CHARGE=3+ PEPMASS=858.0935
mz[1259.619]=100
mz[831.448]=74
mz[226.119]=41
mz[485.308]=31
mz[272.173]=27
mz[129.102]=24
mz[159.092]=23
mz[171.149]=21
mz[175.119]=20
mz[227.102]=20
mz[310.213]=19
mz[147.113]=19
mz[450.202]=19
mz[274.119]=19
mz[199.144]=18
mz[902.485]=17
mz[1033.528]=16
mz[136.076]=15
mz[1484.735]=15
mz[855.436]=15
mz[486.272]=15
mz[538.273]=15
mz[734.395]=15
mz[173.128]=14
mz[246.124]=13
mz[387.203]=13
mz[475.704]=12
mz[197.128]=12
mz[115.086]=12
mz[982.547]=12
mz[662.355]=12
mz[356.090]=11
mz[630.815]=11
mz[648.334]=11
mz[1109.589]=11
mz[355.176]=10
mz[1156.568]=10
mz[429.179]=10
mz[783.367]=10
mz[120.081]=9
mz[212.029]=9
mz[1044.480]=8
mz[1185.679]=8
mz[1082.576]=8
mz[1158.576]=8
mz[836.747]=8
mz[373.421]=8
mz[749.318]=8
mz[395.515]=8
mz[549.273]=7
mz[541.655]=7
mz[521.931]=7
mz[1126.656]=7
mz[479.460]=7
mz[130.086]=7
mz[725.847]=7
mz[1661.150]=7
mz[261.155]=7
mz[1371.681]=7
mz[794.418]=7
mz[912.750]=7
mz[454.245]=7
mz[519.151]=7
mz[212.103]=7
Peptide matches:
* VVSWLVSSDNPQPEMAPPVHEPR picked at isotope +1, probability 85%
Modifications: none
Chemical formula: C114H175N31O35S
Monoisotopic mass: 2570.2588 Da
Source protein: Segment polarity protein dishevelled homolog DVL-2 (DVL2, O14641)
Residues: 85-107
Species: Homo sapiens
Precursor neutral mass: 2571.259 Da (M+1 peak)
Residues whose order the peaks leave open: S3-N10, P11-Q12, P13-E14, P18-V19, H20-E21
Marked peaks: 159.092 [imm W] | 171.149 [a2] | 175.119 [y1] | 199.144 [b2] | 272.173 [y2] | 387.203 [internal SWL] | 429.179 [internal PEMA] | 454.245 [b4-18] | 486.272 [internal VSWL] | 538.273 [y4] | 734.395 [y6] | 831.448 [y7] | 902.485 [y8] | 1033.528 [y9] | 1259.619 [y11] | 1484.735 [y13]

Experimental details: The sample was prepared from Homo sapiens. Sample details: clinical group: histologically normal; time: adult; material: prostate; extract: SDS-PAGE gel protein fractionation; method: gel fractionation, LTQ Orbitrap Elite; fraction: 09. Proteins were subjected to digestion with trypsin. Precursor fragmentation: HCD.